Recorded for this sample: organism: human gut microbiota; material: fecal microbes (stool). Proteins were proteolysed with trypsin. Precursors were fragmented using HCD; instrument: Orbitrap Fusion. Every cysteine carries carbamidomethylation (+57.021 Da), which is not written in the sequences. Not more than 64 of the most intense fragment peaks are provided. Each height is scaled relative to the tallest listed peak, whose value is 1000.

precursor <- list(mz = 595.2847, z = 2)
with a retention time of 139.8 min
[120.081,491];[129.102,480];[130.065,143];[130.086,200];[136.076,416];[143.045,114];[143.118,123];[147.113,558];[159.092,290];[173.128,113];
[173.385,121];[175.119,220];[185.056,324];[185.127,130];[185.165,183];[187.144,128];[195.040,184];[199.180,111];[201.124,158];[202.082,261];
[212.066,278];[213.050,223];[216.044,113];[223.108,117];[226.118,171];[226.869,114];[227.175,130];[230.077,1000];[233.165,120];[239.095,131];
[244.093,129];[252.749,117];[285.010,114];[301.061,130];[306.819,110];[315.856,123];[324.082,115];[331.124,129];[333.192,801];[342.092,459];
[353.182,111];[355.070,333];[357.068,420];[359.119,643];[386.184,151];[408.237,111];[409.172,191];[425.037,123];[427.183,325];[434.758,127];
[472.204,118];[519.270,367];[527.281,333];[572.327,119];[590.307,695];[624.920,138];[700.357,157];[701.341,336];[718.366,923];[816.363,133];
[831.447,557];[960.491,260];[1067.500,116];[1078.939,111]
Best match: DNELQAWWK [0.99]
Monoisotopic mass: 1188.5564 Da
Mass error: -1.3 ppm
Explained intensity: 54%
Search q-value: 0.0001
Fragment ions:
[120.081,491] (unassigned);[129.102,480] (y1-H2O);[130.065,143] (unassigned);[130.086,200] (y1-NH3);[136.076,416] (unassigned);[143.045,114] (unassigned);[143.118,123] (unassigned);[147.113,558] (y1);[159.092,290] (imm(W));[173.128,113] (unassigned);
[173.385,121] (unassigned);[175.119,220] (unassigned);[185.056,324] (unassigned);[185.127,130] (unassigned);[185.165,183] (unassigned);[187.144,128] (unassigned);[195.040,184] (unassigned);[199.180,111] (unassigned);[201.124,158] (unassigned);[202.082,261] (a2);
[212.066,278] (b2-H2O);[213.050,223] (b2-NH3);[216.044,113] (unassigned);[223.108,117] (unassigned);[226.118,171] (unassigned);[226.869,114] (unassigned);[227.175,130] (unassigned);[230.077,1000] (b2);[233.165,120] (unassigned);[239.095,131] (unassigned);
[244.093,129] (internal-NE);[252.749,117] (unassigned);[285.010,114] (unassigned);[301.061,130] (unassigned);[306.819,110] (unassigned);[315.856,123] (unassigned);[324.082,115] (unassigned);[331.124,129] (a3);[333.192,801] (y2);[342.092,459] (b3-NH3);
[353.182,111] (unassigned);[355.070,333] (unassigned);[357.068,420] (unassigned);[359.119,643] (b3);[386.184,151] (internal-QAW);[408.237,111] (unassigned);[409.172,191] (unassigned);[425.037,123] (unassigned);[427.183,325] (unassigned);[434.758,127] (unassigned);
[472.204,118] (b4);[519.270,367] (y3);[527.281,333] (unassigned);[572.327,119] (unassigned);[590.307,695] (y4);[624.920,138] (unassigned);[700.357,157] (unassigned);[701.341,336] (y5-NH3);[718.366,923] (y5);[816.363,133] (unassigned);
[831.447,557] (y6);[960.491,260] (y7);[1067.500,116] (unassigned);[1078.939,111] (unassigned)